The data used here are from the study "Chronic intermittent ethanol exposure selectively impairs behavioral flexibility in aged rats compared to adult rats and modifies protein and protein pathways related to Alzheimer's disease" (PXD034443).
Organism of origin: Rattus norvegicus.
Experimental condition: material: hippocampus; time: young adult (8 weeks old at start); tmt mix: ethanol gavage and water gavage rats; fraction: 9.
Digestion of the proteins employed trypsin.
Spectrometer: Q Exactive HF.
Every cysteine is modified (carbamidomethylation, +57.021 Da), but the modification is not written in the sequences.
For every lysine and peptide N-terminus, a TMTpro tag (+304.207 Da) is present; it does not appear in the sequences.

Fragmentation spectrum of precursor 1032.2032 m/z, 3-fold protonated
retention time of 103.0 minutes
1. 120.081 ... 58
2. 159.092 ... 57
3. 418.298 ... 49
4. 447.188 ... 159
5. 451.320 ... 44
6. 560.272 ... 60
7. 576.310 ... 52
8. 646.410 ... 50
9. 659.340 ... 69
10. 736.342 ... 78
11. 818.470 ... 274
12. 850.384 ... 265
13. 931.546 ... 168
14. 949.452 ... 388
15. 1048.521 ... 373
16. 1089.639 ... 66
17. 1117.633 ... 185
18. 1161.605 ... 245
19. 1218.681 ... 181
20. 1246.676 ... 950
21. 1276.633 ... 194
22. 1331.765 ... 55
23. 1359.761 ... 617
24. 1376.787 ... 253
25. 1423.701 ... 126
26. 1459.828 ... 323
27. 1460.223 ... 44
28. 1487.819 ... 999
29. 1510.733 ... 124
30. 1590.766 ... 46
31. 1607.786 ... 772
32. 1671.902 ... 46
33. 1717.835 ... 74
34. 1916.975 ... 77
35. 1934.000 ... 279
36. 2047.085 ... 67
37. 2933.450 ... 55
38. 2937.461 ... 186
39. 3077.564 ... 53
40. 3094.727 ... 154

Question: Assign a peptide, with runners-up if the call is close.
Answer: RIEDLWELQPSFDIVVNCSGLGSR - very high, 99%

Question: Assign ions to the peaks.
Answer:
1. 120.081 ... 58 immonium F
2. 159.092 ... 57 immonium W
3. 418.298 ... 49 n/a
4. 447.188 ... 159 internal PSFD
5. 451.320 ... 44 n/a
6. 560.272 ... 60 internal PSFDI
7. 576.310 ... 52 y(6)
8. 646.410 ... 50 n/a
9. 659.340 ... 69 internal PSFDIV
10. 736.342 ... 78 y(7)
11. 818.470 ... 274 b(4)
12. 850.384 ... 265 y(8)
13. 931.546 ... 168 b(5)
14. 949.452 ... 388 y(9)
15. 1048.521 ... 373 y(10)
16. 1089.639 ... 66 a(6)
17. 1117.633 ... 185 b(6)
18. 1161.605 ... 245 y(11)
19. 1218.681 ... 181 a(7)
20. 1246.676 ... 950 b(7)
21. 1276.633 ... 194 y(12)
22. 1331.765 ... 55 a(8)
23. 1359.761 ... 617 b(8)
24. 1376.787 ... 253 n/a
25. 1423.701 ... 126 y(13)
26. 1459.828 ... 323 a(9)
27. 1460.223 ... 44 n/a
28. 1487.819 ... 999 b(9)
29. 1510.733 ... 124 y(14)
30. 1590.766 ... 46 y(15)-17
31. 1607.786 ... 772 y(15)
32. 1671.902 ... 46 b(11)
33. 1717.835 ... 74 y(16)-18
34. 1916.975 ... 77 b(13)-17
35. 1934.000 ... 279 b(13)
36. 2047.085 ... 67 b(14)
37. 2933.450 ... 55 n/a
38. 2937.461 ... 186 n/a
39. 3077.564 ... 53 n/a
40. 3094.727 ... 154 n/a

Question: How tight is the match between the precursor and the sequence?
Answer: Theoretical m/z 1032.2032; mass error 0.0 ppm.

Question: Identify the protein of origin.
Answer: D-aspartate oxidase (Ddo, D3ZDM7), residues 165 to 188.